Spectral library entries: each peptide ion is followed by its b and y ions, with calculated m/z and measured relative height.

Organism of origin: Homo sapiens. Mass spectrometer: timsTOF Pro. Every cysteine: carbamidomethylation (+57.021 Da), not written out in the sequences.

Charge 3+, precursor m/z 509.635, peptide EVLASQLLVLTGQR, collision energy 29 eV
229.118 46 b2
342.202 63 b3
360.199 39 y3
413.239 86 b4
461.247 87 y4
500.271 39 b5
574.331 100 y5
628.330 37 b6
673.399 59 y6
741.414 78 b7
786.483 98 y7
854.498 55 b8
899.567 48 y8
1027.626 38 y9

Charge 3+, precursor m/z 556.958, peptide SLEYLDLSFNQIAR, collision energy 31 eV
330.166 45 b3
359.240 15 y3
487.299 47 y4
493.229 34 b4
601.342 56 y5
606.313 46 b5
721.340 57 b6
748.410 100 y6
835.442 62 y7
948.526 46 y8
1063.553 31 y9

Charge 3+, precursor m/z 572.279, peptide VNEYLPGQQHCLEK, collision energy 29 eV
214.119 71 b2
389.239 39 y3
500.237 67 y8(2+)
548.764 100 y9(2+)
549.270 72 y4
605.306 67 y10(2+)
619.309 52 b5
686.329 35 y5
751.359 40 y12(2+)
808.380 52 y13(2+)
814.388 18 y6
999.468 26 y8
1096.520 97 y9

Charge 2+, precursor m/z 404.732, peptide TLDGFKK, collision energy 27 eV
275.208 17 y2
330.166 8 b3
422.276 13 y3
479.298 39 y4
594.325 100 y5
662.351 1 b6
707.409 29 y6

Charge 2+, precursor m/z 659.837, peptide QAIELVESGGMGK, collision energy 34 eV
392.196 53 y4
442.230 59 b4
449.218 100 y5
536.250 56 y6
665.292 50 y7
764.361 31 y8
877.445 44 y9
1006.487 61 y10
1119.571 42 y11
1190.609 33 y12

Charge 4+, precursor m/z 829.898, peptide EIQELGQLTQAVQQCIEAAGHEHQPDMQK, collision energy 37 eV
506.729 57 y8(2+)
613.319 32 b5
618.292 48 y5
670.341 82 b6
739.328 76 y13(2+)
798.399 7 b7
883.409 62 y7
911.483 51 b8
939.915 94 y16(2+)
1003.944 49 y17(2+)
1053.478 100 y18(2+)
1088.997 36 y19(2+)
1203.550 50 y21(2+)
1438.754 63 b13

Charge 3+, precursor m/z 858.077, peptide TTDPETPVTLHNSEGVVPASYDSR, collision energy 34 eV
447.719 63 y8(2+)
544.225 55 b5
627.273 18 y5
645.273 35 b6
795.363 50 y7
839.900 42 b16(2+)
889.434 51 b17(2+)
894.432 25 y8
964.479 38 y18(2+)
1015.003 70 y19(2+)
1016.995 100 b20(2+)
1050.521 36 y10
1079.524 52 y20(2+)
1128.051 86 y21(2+)
1179.564 13 y11
1185.564 29 y22(2+)

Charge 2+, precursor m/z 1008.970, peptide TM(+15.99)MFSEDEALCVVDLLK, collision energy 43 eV
249.090 100 b2
488.308 27 y4
527.199 42 b4
587.376 15 y5
686.445 47 y6
743.274 57 b6
959.559 56 y8
987.343 70 b8
1030.597 43 y9
1331.495 47 b11
1403.709 32 y12
1430.564 33 b12

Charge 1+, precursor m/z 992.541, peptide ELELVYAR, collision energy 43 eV
409.219 75 y3
485.261 57 b4
508.288 89 y4
621.372 10 y5
747.392 73 b6
818.429 100 b7
863.499 83 y7

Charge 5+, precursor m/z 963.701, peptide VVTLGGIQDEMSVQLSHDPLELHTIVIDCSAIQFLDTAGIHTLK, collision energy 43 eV
300.192 71 b3
361.245 100 y3
413.276 92 b4
668.409 56 y6
672.370 21 y12(2+)
739.446 98 y7
840.494 47 y8
883.488 36 b9
955.521 18 y9
1068.605 70 y10
1215.673 48 y11

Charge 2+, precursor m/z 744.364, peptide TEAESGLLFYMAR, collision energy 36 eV
231.098 54 b2
302.135 27 b3
431.177 61 b4
518.209 39 b5
540.260 83 y4
687.328 81 y5
688.315 100 b7
800.412 61 y6
801.399 51 b8
913.496 68 y7
970.518 57 y8
1057.550 40 y9
1186.593 63 y10
1257.630 41 y11

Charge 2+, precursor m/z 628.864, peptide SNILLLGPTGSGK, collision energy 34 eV
291.166 43 y3
315.166 32 b3
348.188 30 y4
428.250 24 b4
541.334 32 b5
546.288 37 y6
603.310 100 y7
716.394 69 y8
829.478 45 y9
942.562 39 y10
1055.646 19 y11

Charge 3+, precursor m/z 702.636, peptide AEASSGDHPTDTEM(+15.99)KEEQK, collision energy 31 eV
359.156 85 b4
755.295 42 b8
808.387 85 y6
830.860 89 y14(2+)
874.376 65 y15(2+)
953.396 77 b10
953.410 100 y17(2+)
1017.931 73 y18(2+)
1351.605 7 y11

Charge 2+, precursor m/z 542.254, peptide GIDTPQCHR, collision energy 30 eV
312.178 19 y2
472.209 56 y3
600.267 37 y4
697.320 100 y5
798.368 32 y6
913.394 42 y7